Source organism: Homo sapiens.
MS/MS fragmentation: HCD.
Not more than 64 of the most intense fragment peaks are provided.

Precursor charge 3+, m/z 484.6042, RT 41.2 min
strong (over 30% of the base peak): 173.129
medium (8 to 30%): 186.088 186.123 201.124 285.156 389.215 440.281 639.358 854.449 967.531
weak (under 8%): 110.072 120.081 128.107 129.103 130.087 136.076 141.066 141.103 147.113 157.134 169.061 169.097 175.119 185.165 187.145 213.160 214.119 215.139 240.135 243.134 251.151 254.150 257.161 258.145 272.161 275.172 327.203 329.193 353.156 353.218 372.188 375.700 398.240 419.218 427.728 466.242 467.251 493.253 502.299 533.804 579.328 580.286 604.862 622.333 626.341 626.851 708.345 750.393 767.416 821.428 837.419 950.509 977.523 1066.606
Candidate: SLANVLSQHLNQK 99%
Modified residues: none
Theoretical neutral mass: 1450.7892 Da
Intensity explained: 77%
Bond coverage: 11 of 12
Observed mass: 1450.791 Da
Residues whose order the peaks leave open: S1-L2
Identified fragments:
m/z 110.072: immonium H
m/z 129.103: y1-H2O
m/z 130.087: y1-NH3
m/z 147.113: y1
m/z 173.129: a2
m/z 185.165: int. VL-CO
m/z 186.088: int. AN
m/z 186.123: int. NV-CO
m/z 201.124: b2
m/z 213.160: int. VL
m/z 214.119: int. NV
m/z 251.151: int. HL
m/z 254.150: b3-H2O
m/z 257.161: y2-H2O
m/z 258.145: y2-NH3
m/z 272.161: b3
m/z 275.172: y2
m/z 285.156: int. ANV
m/z 327.203: int. NVL
m/z 353.156: int. SQH
m/z 372.188: y3-NH3
m/z 375.700: y6-NH3²⁺
m/z 389.215: y3
m/z 398.240: int. LANV
m/z 419.218: y7-NH3²⁺
m/z 427.728: y7²⁺
m/z 466.242: int. LSQH
m/z 493.253: int. QHLN
m/z 502.299: y4
m/z 533.804: y9²⁺
m/z 622.333: y5-NH3
m/z 626.341: y11²⁺
m/z 639.358: y5
m/z 750.393: y6-NH3
m/z 767.416: y6
m/z 837.419: y7-NH3
m/z 854.449: y7
m/z 950.509: b9
m/z 967.531: y8
m/z 1066.606: y9